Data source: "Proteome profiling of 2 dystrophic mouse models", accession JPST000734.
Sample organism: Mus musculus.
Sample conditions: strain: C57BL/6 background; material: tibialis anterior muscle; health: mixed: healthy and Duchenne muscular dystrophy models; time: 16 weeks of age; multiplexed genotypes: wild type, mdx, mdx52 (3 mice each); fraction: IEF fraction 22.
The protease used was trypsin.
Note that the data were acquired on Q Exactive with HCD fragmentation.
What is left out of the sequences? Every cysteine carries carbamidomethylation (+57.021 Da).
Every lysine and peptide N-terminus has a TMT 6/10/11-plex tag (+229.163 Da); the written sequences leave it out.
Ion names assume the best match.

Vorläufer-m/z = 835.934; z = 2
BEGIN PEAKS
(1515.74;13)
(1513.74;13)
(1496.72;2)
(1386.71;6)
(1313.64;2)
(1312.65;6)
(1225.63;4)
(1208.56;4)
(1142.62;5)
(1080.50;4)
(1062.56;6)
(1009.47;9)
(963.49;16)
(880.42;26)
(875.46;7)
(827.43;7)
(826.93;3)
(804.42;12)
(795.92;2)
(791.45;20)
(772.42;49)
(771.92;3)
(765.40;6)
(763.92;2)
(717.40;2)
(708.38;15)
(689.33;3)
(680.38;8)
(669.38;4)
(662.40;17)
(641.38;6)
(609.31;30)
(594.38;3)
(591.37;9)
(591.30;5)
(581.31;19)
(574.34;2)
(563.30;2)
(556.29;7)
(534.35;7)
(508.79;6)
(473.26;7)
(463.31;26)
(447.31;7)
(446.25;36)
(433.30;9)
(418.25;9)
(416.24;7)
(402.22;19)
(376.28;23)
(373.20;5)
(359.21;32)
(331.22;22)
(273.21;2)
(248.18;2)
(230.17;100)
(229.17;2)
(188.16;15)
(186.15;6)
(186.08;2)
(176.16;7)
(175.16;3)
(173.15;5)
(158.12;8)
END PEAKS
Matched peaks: no assignments
Rank 1: unknown
Neutral mass: 1669.853 Da